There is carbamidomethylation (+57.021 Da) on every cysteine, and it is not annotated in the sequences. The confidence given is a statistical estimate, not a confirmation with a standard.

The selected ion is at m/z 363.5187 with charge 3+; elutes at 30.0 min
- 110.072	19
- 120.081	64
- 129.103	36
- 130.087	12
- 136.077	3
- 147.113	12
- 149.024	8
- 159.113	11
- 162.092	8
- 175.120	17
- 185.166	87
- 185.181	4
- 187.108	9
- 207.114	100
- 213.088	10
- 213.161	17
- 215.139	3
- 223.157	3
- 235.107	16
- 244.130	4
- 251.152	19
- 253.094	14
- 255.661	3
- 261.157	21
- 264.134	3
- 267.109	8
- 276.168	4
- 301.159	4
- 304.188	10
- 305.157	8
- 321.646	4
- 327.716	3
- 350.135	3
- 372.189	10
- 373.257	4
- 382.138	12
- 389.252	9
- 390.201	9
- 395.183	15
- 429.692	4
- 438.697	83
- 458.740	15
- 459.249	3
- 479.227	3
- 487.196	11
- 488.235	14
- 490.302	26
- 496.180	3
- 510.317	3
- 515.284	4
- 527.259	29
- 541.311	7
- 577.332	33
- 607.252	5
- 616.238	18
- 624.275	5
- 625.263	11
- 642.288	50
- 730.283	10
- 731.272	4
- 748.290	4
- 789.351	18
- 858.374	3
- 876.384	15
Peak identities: 147.113 [y1 +K], 261.157 [y2 +N], 390.201 [y3 +E], 527.259 [y4 +H], 264.134 [y4(2+)], 642.288 [y5 +D], 321.646 [y5(2+)], 789.351 [y6 +F], 395.183 [y6(2+)], 876.384 [y7 +S], 438.697 [y7(2+)], 488.235 [y8(2+) +V], 213.161 [b2 +LV], 129.103 [y1-H2O], 130.087 [y1-NH3], 244.130 [y2-NH3], 372.189 [y3-H2O], 624.275 [y5-H2O], 625.263 [y5-NH3], 858.374 [y7-H2O], 429.692 [y7-H2O(2+)], 479.227 [y8-H2O(2+)], 185.166 [a2], 159.113 [int VS-CO], 187.108 [int VS], 207.114 [int SF-CO], 235.107 [int SF], 253.094 [int DH], 267.109 [int HE], 350.135 [int SFD], 382.138 [int DHE], 487.196 [int SFDH], 496.180 [int DHEN], 110.072 [imm. H], 120.081 [imm. F]
Match: LVSFDHENK, 99%
Modifications: none | Chemical formula: C48H73N13O16 | Theoretical neutral mass: 1087.5298 Da | Matched intensity: 74% | Cleavages seen: 8 of 8 | Protein: Glutamate--cysteine ligase catalytic subunit (GCLC, P48506) | Residues: 55-63 | Neutral mass: 1087.534 Da

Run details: Sample from Homo sapiens. The technique used to fragment the peptides was HCD.